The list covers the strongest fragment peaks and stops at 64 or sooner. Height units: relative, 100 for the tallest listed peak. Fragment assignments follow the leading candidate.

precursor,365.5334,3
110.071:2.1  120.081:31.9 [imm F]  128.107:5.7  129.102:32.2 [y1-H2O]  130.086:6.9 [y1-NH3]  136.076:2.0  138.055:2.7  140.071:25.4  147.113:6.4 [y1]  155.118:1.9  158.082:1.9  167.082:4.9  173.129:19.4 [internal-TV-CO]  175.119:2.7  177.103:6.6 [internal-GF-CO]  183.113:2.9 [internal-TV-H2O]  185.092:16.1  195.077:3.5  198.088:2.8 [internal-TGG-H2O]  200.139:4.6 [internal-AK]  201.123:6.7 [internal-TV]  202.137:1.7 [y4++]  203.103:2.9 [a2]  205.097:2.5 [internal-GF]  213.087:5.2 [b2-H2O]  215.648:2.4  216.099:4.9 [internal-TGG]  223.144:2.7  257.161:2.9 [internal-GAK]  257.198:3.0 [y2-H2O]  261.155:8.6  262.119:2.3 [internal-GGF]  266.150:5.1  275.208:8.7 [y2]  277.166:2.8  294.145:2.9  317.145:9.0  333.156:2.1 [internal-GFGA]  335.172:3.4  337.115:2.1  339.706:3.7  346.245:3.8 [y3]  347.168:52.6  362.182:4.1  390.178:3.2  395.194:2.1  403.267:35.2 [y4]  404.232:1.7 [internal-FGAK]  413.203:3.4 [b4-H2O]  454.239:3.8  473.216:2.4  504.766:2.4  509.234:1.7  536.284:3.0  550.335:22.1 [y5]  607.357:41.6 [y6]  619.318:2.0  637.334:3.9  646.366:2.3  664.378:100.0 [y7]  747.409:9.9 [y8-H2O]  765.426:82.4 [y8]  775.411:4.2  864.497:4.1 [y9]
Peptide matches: {"ETVTGGFGAKK": "99%"}
Modifications: none
Share of listed intensity explained: 70%
Backbone bonds with an ion: 9 of 10
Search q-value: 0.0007
Source protein: Coiled-coil domain-containing protein 86 (CCDC86, Q9H6F5)
Location: 203-213

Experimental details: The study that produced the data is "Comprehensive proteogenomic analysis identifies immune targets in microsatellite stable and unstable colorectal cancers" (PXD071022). The origin of the sample is Homo sapiens. Experimental condition: material: primary tumor tissue (colon); clinical group: colorectal adenocarcinoma; extract: HLA class I peptides (W6/32 immunoprecipitation). The peptides under study were measured in the absence of a protease digestion step. Instrument = Orbitrap Ascend.